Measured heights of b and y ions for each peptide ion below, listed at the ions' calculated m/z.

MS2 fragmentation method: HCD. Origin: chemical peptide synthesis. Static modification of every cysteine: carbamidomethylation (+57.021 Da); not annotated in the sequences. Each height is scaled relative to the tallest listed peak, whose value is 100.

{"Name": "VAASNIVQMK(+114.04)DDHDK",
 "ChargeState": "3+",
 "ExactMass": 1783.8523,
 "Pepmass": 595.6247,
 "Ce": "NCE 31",
 "msms": {"147.113": [17.0, "y1"], "171.113": [100.0, "b2"], "200.103": [5.0, "y3++"], "242.150": [7.0, "b3"], "262.140": [11.0, "y2"], "329.182": [5.0, "b4"], "399.199": [14.0, "y3"], "514.226": [6.0, "y4"], "556.309": [10.0, "b6"], "615.283": [34.0, "y9++"], "629.253": [17.0, "y5"], "671.825": [16.0, "y10++"], "728.846": [19.0, "y11++"], "772.362": [38.0, "y12++"], "807.881": [83.0, "y13++"], "843.399": [69.0, "y14++"], "871.390": [24.0, "y6"], "1002.431": [38.0, "y7"], "1130.490": [31.0, "y8"], "1229.558": [40.0, "y9"], "1342.642": [5.0, "y10"]}}

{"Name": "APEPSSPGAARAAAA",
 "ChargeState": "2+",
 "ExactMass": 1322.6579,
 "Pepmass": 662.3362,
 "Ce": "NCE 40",
 "msms": {"161.092": [4.0, "y2"], "169.097": [87.0, "b2"], "298.140": [27.0, "b3"], "378.212": [20.0, "y9++"], "459.267": [6.0, "y5"], "513.770": [7.0, "y12++"], "530.305": [10.0, "y6"], "601.342": [8.0, "y7"], "658.363": [26.0, "y8"], "755.416": [100.0, "y9"], "842.448": [29.0, "y10"], "929.480": [35.0, "y11"], "1026.533": [95.0, "y12"], "1155.575": [12.0, "y13"]}}

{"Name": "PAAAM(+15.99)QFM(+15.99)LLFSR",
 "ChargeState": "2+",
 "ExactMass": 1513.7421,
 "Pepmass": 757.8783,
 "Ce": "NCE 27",
 "msms": {"169.097": [69.0, "b2"], "175.119": [14.0, "y1"], "240.134": [98.0, "b3"], "262.151": [56.0, "y2"], "311.171": [59.0, "b4"], "409.219": [100.0, "y3"], "458.207": [29.0, "b5"], "522.303": [44.0, "y4"], "586.265": [27.0, "b6"], "602.796": [22.0, "y9++"], "635.388": [40.0, "y5"], "638.315": [14.0, "y10++"], "673.833": [34.0, "y11++"], "709.352": [21.0, "y12++"], "733.334": [17.0, "b7"], "782.423": [48.0, "y6"], "880.369": [15.0, "b8"], "929.491": [80.0, "y7"], "1057.550": [76.0, "y8"], "1106.537": [26.0, "b10"], "1204.585": [57.0, "y9"], "1253.606": [15.0, "b11"], "1275.622": [49.0, "y10"], "1346.660": [41.0, "y11"], "1417.697": [12.0, "y12"]}}

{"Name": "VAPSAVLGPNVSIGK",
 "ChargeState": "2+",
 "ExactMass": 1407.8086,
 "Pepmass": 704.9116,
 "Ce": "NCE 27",
 "msms": {"171.113": [3.0, "b2"], "204.134": [5.0, "y2"], "317.218": [2.0, "y3"], "355.198": [18.0, "b4"], "404.250": [5.0, "y4"], "426.235": [7.0, "b5"], "525.303": [12.0, "b6"], "619.859": [100.0, "y13++"], "638.387": [7.0, "b7"], "655.377": [6.0, "y14++"], "695.409": [3.0, "b8"], "714.414": [15.0, "y7"], "771.436": [55.0, "y8"], "884.520": [39.0, "y9"], "983.588": [14.0, "y10"], "1054.625": [8.0, "y11"], "1141.658": [6.0, "y12"], "1238.710": [7.0, "y13"]}}

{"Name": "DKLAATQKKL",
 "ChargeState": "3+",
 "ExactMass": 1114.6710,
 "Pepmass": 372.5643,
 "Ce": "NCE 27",
 "msms": {"132.102": [17.0, "y1"], "244.129": [21.0, "b2"], "258.679": [4.0, "y4++"], "260.197": [17.0, "y2"], "309.203": [18.0, "y5++"], "344.721": [16.0, "y6++"], "380.240": [46.0, "y7++"], "388.292": [18.0, "y3"], "428.250": [15.0, "b4"], "436.782": [100.0, "y8++"], "492.795": [33.0, "b9++"], "499.287": [10.0, "b5"], "500.829": [28.0, "y9++"], "516.350": [14.0, "y4"], "617.398": [19.0, "y5"], "688.435": [18.0, "y6"], "759.472": [17.0, "y7"]}}

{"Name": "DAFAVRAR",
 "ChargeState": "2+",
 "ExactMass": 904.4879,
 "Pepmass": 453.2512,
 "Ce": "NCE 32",
 "msms": {"175.119": [18.0, "y1"], "187.071": [12.0, "b2"], "246.156": [5.0, "y2"], "251.166": [2.0, "y4++"], "286.685": [5.0, "y5++"], "334.140": [11.0, "b3"], "360.219": [16.0, "y6++"], "395.738": [100.0, "y7++"], "402.257": [2.0, "y3"], "405.177": [5.0, "b4"], "501.326": [4.0, "y4"], "572.363": [8.0, "y5"], "660.346": [5.0, "b6"], "719.431": [3.0, "y6"], "731.383": [3.0, "b7"]}}

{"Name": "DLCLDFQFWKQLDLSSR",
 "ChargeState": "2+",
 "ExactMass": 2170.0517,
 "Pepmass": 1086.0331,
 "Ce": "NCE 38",
 "msms": {"175.119": [52.0, "y1"], "229.118": [18.0, "b2"], "262.151": [4.0, "y2"], "349.183": [12.0, "y3"], "389.149": [100.0, "b3"], "462.267": [67.0, "y4"], "577.294": [19.0, "y5"], "617.260": [12.0, "b5"], "690.378": [18.0, "y6"], "818.437": [39.0, "y7"], "946.532": [42.0, "y8"], "1132.611": [50.0, "y9"], "1279.679": [37.0, "y10"], "1407.738": [17.0, "y11"], "1554.806": [15.0, "y12"]}}

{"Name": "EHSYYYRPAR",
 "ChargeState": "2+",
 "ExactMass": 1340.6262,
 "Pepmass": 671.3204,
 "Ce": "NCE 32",
 "msms": {"175.119": [41.0, "y1"], "267.109": [73.0, "b2"], "343.209": [33.0, "y3"], "354.141": [20.0, "b3"], "538.270": [19.0, "y8++"], "606.799": [100.0, "y9++"], "680.267": [7.0, "b5"], "825.437": [11.0, "y6"], "988.500": [13.0, "y7"], "999.432": [10.0, "b7"], "1075.532": [23.0, "y8"], "1167.522": [16.0, "b9"]}}

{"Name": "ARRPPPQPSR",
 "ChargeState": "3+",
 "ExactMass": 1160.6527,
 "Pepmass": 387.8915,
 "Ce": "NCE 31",
 "msms": {"175.119": [38.0, "y1"], "192.627": [21.0, "b3++"], "228.146": [9.0, "b2"], "289.680": [8.0, "b5++"], "292.661": [10.0, "y5++"], "338.206": [13.0, "b6++"], "341.188": [29.0, "y6++"], "359.204": [100.0, "y3"], "384.247": [12.0, "b3"], "389.714": [14.0, "y7++"], "402.235": [30.0, "b7++"], "467.764": [25.0, "y8++"], "487.262": [20.0, "y4"], "494.278": [18.0, "b9++"], "584.315": [50.0, "y5"], "778.421": [16.0, "y7"]}}

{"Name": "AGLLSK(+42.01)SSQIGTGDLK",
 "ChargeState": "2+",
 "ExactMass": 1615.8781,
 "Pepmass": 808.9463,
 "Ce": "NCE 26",
 "msms": {"147.113": [7.0, "y1"], "242.150": [61.0, "b3"], "260.197": [16.0, "y2"], "355.234": [15.0, "b4"], "375.224": [4.0, "y3"], "432.245": [15.0, "y4"], "442.266": [11.0, "b5"], "533.293": [11.0, "y5"], "588.317": [6.0, "y11++"], "590.314": [63.0, "y6"], "612.372": [11.0, "b6"], "631.833": [11.0, "y12++"], "688.375": [24.0, "y13++"], "699.404": [5.0, "b7"], "703.398": [31.0, "y7"], "744.917": [6.0, "y14++"], "786.436": [4.0, "b8"], "831.457": [11.0, "y8"], "914.494": [9.0, "b9"], "918.489": [42.0, "y9"], "1005.521": [100.0, "y10"], "1027.578": [15.0, "b10"], "1084.600": [2.0, "b11"], "1175.627": [38.0, "y11"], "1185.647": [3.0, "b12"], "1262.659": [91.0, "y12"], "1357.696": [4.0, "b14"], "1375.743": [12.0, "y13"], "1470.780": [2.0, "b15"]}}

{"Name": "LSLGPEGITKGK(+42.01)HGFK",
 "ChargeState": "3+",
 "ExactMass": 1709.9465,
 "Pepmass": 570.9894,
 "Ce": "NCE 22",
 "msms": {"201.123": [20.0, "b2"], "371.229": [6.0, "b4"], "557.822": [3.0, "y10++"], "670.870": [46.0, "y12++"], "699.380": [96.0, "y13++"], "755.922": [100.0, "y14++"], "782.928": [2.0, "b15++"], "799.438": [61.0, "y15++"]}}

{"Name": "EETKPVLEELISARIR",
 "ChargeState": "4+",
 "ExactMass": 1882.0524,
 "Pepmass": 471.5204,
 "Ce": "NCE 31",
 "msms": {"175.119": [7.0, "y1"], "259.092": [5.0, "b2"], "288.203": [2.0, "y2"], "301.690": [14.0, "y5++"], "358.232": [20.0, "y6++"], "400.575": [1.0, "y10+++"], "414.774": [35.0, "y7++"], "465.949": [5.0, "y12+++"], "479.296": [67.0, "y8++"], "508.647": [2.0, "y13+++"], "515.341": [1.0, "y4"], "543.817": [100.0, "y9++"], "585.344": [11.0, "y15+++"], "600.359": [34.0, "y10++"], "602.373": [5.0, "y5"], "649.893": [5.0, "y11++"], "684.356": [1.0, "b6"], "698.420": [36.0, "y12++"], "715.457": [3.0, "y6"], "828.541": [1.0, "y7"]}}

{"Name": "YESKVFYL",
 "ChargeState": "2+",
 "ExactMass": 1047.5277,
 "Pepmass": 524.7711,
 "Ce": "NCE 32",
 "msms": {"132.102": [100.0, "y1"], "293.113": [76.6, "b2"], "295.165": [68.8, "y2"], "380.145": [6.2, "b3"], "442.234": [10.9, "y3"], "508.240": [15.6, "b4"], "607.309": [35.9, "b5"], "669.397": [9.4, "y5"], "754.377": [67.2, "b6"], "756.429": [78.1, "y6"], "885.472": [25.0, "y7"], "917.440": [23.4, "b7"]}}